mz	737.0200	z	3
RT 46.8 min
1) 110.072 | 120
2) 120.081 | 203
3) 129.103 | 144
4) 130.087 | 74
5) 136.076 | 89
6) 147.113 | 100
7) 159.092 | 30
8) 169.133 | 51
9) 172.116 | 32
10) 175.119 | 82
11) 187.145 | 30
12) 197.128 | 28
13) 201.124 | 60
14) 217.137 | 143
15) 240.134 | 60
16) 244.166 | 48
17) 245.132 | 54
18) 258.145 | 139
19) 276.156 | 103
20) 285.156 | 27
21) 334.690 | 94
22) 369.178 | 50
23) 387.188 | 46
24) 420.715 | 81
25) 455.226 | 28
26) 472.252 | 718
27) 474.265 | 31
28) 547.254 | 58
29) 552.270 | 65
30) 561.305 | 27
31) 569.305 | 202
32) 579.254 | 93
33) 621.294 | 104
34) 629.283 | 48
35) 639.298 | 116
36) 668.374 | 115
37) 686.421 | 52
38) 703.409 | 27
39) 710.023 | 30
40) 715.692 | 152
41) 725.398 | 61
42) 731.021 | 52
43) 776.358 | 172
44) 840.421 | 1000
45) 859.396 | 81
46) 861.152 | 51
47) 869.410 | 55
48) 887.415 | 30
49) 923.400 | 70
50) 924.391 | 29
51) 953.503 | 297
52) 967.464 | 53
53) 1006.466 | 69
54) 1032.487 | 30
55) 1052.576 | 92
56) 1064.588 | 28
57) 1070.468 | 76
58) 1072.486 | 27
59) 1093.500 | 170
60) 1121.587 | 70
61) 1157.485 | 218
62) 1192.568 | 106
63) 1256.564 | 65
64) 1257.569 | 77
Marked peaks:
147.113  y1 +K
276.156  y2 +E
552.270  y4 +FE
639.298  y5 +S
776.358  y6 +H
923.400  y7 +M[Oxidation]
1070.468  y8 +F
1157.485  y9 +S
579.254  y9 2+
1256.564  y10 +V
869.410  y15 2+
472.252  b4
569.305  b5 +P
285.156  b5 2+
668.374  b6 +V
334.690  b6 2+
725.398  b7 +G
840.421  b8 +D
420.715  b8 2+
953.503  b9 +I
1052.576  b10 +V
967.464  b17 2+
129.103  y1-H2O
130.087  y1-NH3
258.145  y2-H2O
387.188  y3-H2O
621.294  y5-H2O
859.396  y7-CH4SO
1006.466  y8-CH4SO
1093.500  y9-CH4SO
547.254  y9-CH4SO 2+
1192.568  y10-CH4SO
455.226  b4-NH3
1121.587  b11-H2O
561.305  b11-H2O 2+
715.692  p-CH4SO 3+
731.021  p-H2O 3+
169.133  internal PV-CO
197.128  internal PV
201.124  internal VT
369.178  internal DPVG
110.072  Imm-H
120.081  Imm-F
1257.569  y10 iso1
Likeliest peptide: RVTDPVGDIVSFM[Oxidation]HSFEEK [90%]
PTMs: oxidation on M13 | Monoisotopic mass: 2208.0521 Da | Explained intensity: 86% | Backbone bonds with an ion: 14 of 18 | Source protein: FAS-associated factor 2 (FAF2, Q96CS3) | Protein positions: 128-146

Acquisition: The origin of the sample is Homo sapiens. Fragmentation was carried out by HCD.